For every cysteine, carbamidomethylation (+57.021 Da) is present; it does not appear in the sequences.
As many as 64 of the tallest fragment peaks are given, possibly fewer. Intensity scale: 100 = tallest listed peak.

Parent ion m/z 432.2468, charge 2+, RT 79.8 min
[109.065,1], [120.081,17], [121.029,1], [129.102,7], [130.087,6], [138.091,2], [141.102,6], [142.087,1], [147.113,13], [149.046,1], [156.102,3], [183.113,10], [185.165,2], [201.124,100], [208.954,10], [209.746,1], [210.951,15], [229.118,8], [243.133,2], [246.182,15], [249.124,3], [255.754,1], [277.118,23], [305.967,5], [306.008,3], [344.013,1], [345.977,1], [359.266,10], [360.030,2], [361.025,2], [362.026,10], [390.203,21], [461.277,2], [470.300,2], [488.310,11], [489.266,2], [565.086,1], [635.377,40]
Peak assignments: 120.081 is F immonium, 129.102 is y(1)-H2O, 130.087 is y(1)-NH3, 147.113 is y(1), 201.124 is a(2), 229.118 is b(2), 243.133 is int(EL), 246.182 is y(2), 249.124 is int(FE-CO), 277.118 is int(FE), 359.266 is y(3), 390.203 is int(LFE), 470.300 is y(4)-H2O, 488.310 is y(4), 635.377 is y(5)
Proposed sequence: DLFELVK - 0.98
PTMs: none
Chemical formula: C41H66N8O12
Calculated monoisotopic mass: 862.4800 Da
Precursor error: -1.1 ppm
Bonds covered: 5 of 6
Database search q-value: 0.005
Organism: Clostridioides difficile
Order not fixed by the main ion series: D1-L2

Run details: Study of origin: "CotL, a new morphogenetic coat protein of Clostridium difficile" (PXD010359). Sample from Clostridioides difficile 630. Conditions of this sample: strain: 630; material: spores; extract: total spore proteins, urea 8 M. The enzyme used for digestion was trypsin. Measured on Q Exactive HF (HCD).